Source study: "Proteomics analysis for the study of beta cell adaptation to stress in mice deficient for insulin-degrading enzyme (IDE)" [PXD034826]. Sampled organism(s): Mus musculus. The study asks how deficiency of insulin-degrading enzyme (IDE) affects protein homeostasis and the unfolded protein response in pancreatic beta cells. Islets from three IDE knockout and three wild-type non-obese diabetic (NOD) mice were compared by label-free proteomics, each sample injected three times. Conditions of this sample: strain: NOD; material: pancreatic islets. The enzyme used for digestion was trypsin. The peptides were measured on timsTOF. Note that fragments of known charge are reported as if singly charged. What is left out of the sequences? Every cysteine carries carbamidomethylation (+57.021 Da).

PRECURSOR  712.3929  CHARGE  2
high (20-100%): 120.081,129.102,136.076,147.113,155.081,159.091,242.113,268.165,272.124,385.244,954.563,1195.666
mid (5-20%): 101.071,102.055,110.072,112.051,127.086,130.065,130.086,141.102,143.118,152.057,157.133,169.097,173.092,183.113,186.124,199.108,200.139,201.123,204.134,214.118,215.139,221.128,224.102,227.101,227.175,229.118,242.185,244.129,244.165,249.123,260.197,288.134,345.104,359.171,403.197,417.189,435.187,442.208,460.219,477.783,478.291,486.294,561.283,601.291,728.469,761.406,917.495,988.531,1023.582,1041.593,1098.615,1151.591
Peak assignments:
129.102  y1-H2O
1195.666  y11
954.563  y8
242.113  internal PGS
147.113  y1
477.783  y8++
1023.582  y9-H2O
201.123  a2
1041.593  y9
1098.615  y10
101.071  imm. Q
130.086  y1-NH3
229.118  b2
260.197  y2
728.469  y6
224.102  internal PGS-H2O
242.185  y2-H2O
102.055  imm. E
Proposed peptide: LDPGSPELQQVLK
How sure: very strong
PTMs: none
Calculated monoisotopic mass: 1422.7718 Da
Mass error: -0.4 ppm
Bond coverage: 7 of 12
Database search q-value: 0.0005
Protein: Fatty acid synthase (Fasn, P19096)
Protein's organism: Mus musculus